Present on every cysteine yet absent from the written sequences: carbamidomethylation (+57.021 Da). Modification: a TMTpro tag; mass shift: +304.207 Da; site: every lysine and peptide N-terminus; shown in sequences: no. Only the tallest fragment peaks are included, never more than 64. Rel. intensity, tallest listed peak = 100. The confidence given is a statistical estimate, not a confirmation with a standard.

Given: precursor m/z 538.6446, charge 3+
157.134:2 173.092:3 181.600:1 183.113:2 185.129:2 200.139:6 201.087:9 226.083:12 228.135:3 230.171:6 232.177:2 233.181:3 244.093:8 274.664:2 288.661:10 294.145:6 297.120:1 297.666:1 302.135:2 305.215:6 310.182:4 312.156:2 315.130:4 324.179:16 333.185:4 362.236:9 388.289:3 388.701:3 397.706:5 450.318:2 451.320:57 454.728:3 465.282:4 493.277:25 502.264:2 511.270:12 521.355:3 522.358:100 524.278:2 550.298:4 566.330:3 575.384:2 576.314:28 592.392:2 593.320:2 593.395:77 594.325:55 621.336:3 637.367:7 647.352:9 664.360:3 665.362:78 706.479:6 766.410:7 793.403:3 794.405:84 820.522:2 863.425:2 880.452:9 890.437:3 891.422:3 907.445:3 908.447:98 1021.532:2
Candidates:
1) GMTAENLAAK: very strong
PTMs: only the fixed ones
Monoisotopic mass: 1612.9104 Da
Error: +1.0 ppm
Protein: 3-ketoacyl-CoA thiolase, mitochondrial (Acaa2, Q8BWT1)
Position in protein: 162-171
Species: Mus musculus
Precursor neutral mass: 1612.912 Da
Residues whose order the peaks leave open: none
Ions assigned: y1 451.320, y2 522.358, y3 593.395, y4 706.479, y5 820.522, b1 362.236, b2 493.277, b3 594.325, b4 665.362, b5 794.405, b6 908.447, b7 1021.532, y3-H2O 575.384, b3-H2O 576.314, b4-H2O 647.352, b6-H2O 890.437, b6-NH3 891.422, a2 465.282, a3 566.330, a4 637.367, a5 766.410, a6 880.452, internal-LA-CO 157.134, internal-TA 173.092, internal-LA 185.129, internal-NL-CO 200.139, internal-AE 201.087, internal-EN-H2O 226.083, internal-NL 228.135, internal-EN 244.093, internal-AEN-H2O 297.120, internal-TAE 302.135, internal-AEN 315.130, intact tag 305.215

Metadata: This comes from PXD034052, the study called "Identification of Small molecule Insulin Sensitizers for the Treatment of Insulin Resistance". This one is from Mus musculus. Sample conditions: multiplex: pooled TMTpro-16plex channels of mixed experimental conditions. Enzyme: trypsin. Instrument: Orbitrap Eclipse, HCD.